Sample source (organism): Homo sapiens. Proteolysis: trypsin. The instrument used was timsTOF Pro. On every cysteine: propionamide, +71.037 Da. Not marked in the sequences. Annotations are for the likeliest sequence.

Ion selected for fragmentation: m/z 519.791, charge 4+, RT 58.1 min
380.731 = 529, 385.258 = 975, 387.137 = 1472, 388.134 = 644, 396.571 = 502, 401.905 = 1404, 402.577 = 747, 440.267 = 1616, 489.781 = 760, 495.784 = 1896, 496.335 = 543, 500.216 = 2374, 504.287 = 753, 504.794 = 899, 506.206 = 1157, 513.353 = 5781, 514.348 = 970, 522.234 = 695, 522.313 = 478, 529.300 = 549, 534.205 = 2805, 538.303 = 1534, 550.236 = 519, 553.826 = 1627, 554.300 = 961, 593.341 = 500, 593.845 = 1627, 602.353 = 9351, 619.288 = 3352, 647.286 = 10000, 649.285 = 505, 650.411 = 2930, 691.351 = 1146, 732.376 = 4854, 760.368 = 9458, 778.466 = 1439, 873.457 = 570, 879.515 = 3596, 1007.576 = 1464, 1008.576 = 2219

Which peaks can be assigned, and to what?
513.353 y4
650.411 y5 +H
778.466 y6 +Q
879.515 y7 +T
440.267 y7++
1007.576 y8 +Q
504.287 y8++
553.826 y9++ +V
602.353 y10++ +P
401.905 y10+++
500.216 b4
647.286 b5 +F
760.368 b6 +L
873.457 b7 +I
495.784 y8-NH3++
593.341 y10-H2O++
593.845 y10-NH3++
619.288 a5
732.376 a6
387.137 internal-PCD
534.205 internal-PCDF
550.236 internal-CDFL
691.351 internal-PVQTQH

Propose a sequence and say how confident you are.
IPCDFLIPVQTQHPIRK, probability 99%

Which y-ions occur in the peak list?
y4, y5, y6, y7, y8, y9 and y10.

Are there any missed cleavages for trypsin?
Number missed: 1, directly after R16.

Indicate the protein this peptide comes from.
Glucose-6-phosphate isomerase (GPI, P06744), residues 402 to 418.

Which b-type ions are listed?
b4, b5, b6 and b7.